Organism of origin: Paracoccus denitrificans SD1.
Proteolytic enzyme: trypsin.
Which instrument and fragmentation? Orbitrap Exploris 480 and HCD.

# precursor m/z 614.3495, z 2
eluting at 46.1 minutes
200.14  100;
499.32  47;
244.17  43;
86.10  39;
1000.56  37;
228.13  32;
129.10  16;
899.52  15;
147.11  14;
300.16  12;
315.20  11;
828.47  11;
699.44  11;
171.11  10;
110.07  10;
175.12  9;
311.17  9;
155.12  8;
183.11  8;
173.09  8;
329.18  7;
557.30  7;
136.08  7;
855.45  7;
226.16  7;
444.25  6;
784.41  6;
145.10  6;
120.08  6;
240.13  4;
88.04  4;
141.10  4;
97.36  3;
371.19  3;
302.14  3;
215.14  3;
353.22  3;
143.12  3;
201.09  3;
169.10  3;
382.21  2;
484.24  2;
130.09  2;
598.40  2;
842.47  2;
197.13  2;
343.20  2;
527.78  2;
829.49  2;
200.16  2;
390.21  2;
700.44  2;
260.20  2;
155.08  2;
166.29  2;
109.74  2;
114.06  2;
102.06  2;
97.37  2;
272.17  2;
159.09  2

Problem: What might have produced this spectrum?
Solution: NITAETVPAALK
Confidence in the match: 0.99

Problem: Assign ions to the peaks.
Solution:
mz,ion
86.10,immonium L/I
102.06,immonium E
129.10,y1-H2O
130.09,y1-NH3
141.10,PA-CO internal
145.10,TA-CO internal
147.11,y1
155.08,TA-H2O internal
169.10,PA internal
173.09,TA internal
197.13,VP internal
200.14,a2
201.09,AE internal
215.14,IT internal
228.13,b2
240.13,PAA internal
260.20,y2
302.14,TAE internal
311.17,b3-H2O
329.18,b3
353.22,PAAL internal
382.21,b4-H2O
499.32,y5
598.40,y6
699.44,y7
828.47,y8
899.52,y9
1000.56,y10